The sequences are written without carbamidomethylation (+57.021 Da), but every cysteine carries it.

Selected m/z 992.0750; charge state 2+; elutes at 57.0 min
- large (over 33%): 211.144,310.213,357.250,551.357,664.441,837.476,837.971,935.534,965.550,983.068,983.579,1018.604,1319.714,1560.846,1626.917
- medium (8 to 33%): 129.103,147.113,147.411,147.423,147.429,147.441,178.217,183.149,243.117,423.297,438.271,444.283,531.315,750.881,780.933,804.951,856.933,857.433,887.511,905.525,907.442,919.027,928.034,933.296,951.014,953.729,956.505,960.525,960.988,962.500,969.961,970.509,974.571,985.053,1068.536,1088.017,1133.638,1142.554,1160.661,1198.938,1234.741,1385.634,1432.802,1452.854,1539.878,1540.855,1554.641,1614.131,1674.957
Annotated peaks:
y1-H2O: 129.103
y1: 147.113
a2: 183.149
b2: 211.144
b3: 310.213
y3: 357.250
b4: 423.297
int. PVIQ: 438.271
y4: 444.283
y5: 531.315
b5: 551.357
b6: 664.441
y13++: 780.933
b14-H2O++: 804.951
y14++: 837.476
y14++ iso1: 837.971
y8-H2O: 887.511
y8: 905.525
b16++: 919.027
y16++: 935.534
b8: 965.550
precursor-H2O++: 983.068
precursor-NH3++: 983.579
y9: 1018.604
y10: 1133.638
b10: 1234.741
y11: 1319.714
y12: 1432.802
b12: 1452.854
b13: 1539.878
y13: 1560.846
b14: 1626.917
Possible peptides:
  LPVIQLWDLRFASSPLK	firm
Modifications: none | Mass error: +0.1 ppm | Matched intensity: 69% | Backbone bonds with an ion: 14 of 16 | Precursor neutral mass: 1982.135 Da | Stretches of unproven order: F11-A12, P15-L16

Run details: Sample details: run type: standard. Fragmentation method: HCD. The sample consists of synthetic peptides.